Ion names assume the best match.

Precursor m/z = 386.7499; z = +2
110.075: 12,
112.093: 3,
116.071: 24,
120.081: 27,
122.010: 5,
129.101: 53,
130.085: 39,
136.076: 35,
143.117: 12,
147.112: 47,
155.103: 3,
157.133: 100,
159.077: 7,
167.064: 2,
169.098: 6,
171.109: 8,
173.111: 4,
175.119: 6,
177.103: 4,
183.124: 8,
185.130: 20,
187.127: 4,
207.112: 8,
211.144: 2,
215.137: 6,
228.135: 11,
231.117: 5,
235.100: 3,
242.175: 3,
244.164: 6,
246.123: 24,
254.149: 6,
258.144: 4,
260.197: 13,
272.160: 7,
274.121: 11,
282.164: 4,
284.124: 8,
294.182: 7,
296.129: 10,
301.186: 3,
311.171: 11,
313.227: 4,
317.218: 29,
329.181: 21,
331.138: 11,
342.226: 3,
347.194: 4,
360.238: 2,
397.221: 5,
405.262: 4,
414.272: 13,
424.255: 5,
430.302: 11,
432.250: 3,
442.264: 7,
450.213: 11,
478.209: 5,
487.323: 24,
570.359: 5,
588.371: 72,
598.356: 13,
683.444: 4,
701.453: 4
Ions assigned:
- 147.112: y1+ +K
- 260.197: y2+ +L
- 317.218: y3+ +G
- 430.302: y4+ +L
- 487.323: y5+ +G
- 244.164: y5++
- 588.371: y6+ +T
- 701.453: y7+ +L
- 185.130: b2+ +AL
- 129.101: y1-H2O+
- 130.085: y1-NH3+
- 570.359: y6-H2O+
- 683.444: y7-H2O+
- 342.226: y7-H2O++
- 157.133: a2+
- 159.077: internal TG
- 215.137: internal LT
- 228.135: internal GLG
- 254.149: internal LTG-H2O
- 272.160: internal LTG
- 329.181: internal TGLG
Rank 1: ALTGLGLK
Match confidence: 99%
Theoretical neutral mass: 771.4854 Da | Precursor mass error: -0.2 ppm | Intensity explained: 58% | Bond coverage: 7 of 7 | Protein: Large ribosomal subunit protein bL12 (rplL, A8FKR2) | Residues the ladder does not order: none

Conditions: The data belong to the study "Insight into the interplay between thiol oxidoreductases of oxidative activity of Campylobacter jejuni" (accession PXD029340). This sample is of Campylobacter jejuni subsp. jejuni 81116 origin. Conditions of this sample: strain: 81116; genome: CP000814; material: cells; extract: periplasmic proteins (osmotic shock, TCA precipitation); medium: BHI with 5% fetal bovine serum; time: 16-18 h; setting: microaerobic, 37 °C. Proteins were cut into peptides with trypsin. Instrument: Q Exactive.